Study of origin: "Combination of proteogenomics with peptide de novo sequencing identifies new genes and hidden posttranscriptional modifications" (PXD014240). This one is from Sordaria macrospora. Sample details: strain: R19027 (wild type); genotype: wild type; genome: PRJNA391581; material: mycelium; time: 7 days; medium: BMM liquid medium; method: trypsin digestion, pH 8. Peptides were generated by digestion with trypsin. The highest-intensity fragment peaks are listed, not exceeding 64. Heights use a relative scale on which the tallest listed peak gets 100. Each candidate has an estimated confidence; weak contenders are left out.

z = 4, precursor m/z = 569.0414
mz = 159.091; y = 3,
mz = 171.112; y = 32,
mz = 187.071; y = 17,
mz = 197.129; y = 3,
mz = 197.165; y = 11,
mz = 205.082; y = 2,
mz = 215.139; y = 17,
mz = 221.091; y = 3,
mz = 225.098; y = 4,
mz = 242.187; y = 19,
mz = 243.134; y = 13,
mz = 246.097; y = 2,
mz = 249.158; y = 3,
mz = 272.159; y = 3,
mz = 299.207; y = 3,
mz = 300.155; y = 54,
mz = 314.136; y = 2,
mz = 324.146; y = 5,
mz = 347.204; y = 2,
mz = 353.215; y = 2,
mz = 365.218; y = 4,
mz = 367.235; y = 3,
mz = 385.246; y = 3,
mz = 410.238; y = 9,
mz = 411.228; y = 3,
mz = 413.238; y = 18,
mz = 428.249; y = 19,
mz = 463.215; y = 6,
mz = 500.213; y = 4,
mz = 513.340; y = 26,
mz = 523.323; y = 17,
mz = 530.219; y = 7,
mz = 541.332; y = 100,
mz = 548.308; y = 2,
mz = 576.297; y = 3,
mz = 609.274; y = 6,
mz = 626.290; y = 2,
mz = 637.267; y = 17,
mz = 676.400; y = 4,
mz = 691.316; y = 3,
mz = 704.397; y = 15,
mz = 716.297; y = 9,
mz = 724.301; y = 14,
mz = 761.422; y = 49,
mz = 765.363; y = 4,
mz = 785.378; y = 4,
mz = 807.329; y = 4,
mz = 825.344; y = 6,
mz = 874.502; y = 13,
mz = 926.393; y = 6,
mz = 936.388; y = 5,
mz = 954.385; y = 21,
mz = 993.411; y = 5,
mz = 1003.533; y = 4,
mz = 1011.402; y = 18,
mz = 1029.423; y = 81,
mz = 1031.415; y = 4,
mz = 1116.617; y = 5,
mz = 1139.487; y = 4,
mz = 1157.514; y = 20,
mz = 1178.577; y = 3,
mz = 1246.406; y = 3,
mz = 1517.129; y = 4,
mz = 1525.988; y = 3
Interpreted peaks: {"y2 +EG": 205.082, "y5 +HST": 530.219, "y6 +W": 716.297, "y9 +PSE": 1029.423, "y10 +K": 1157.514, "y14 2+": 785.378, "b2 +KL": 242.187, "b3 +G": 299.207, "b4 +E": 428.249, "b5 +L": 541.332, "b6 +Y": 704.397, "b7 +G": 761.422, "b8 +L": 874.502, "b9 +E": 1003.533, "b10 +L": 1116.617, "y2-H2O": 187.071, "y12-H2O 2+": 691.316, "b4-H2O": 410.238, "b4-NH3": 411.228, "b5-H2O": 523.323, "a5": 513.340, "a6": 676.400, "int LG": 171.112, "int EL-CO": 215.139, "int YG": 221.091, "int HS": 225.098, "int EL": 243.134, "int LGE": 300.155, "int PSE": 314.136, "int WH": 324.146, "int LGEL": 413.238, "int GELY": 463.215, "int PSEW": 500.213, "int PSEWH": 637.267, "int PSEWHS": 724.301, "imm. W": 159.091}
First choice: KLGELYGLELKPSEWHSTEG
Match confidence: very high, 99%
Precursor mass error: -0.5 ppm; Cleavages seen: 13 of 19; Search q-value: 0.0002; From protein: Uncharacterized protein (SMACR_01839, A0A8S9A0M4); Residues: 117-136; Protein's organism: Sordaria macrospora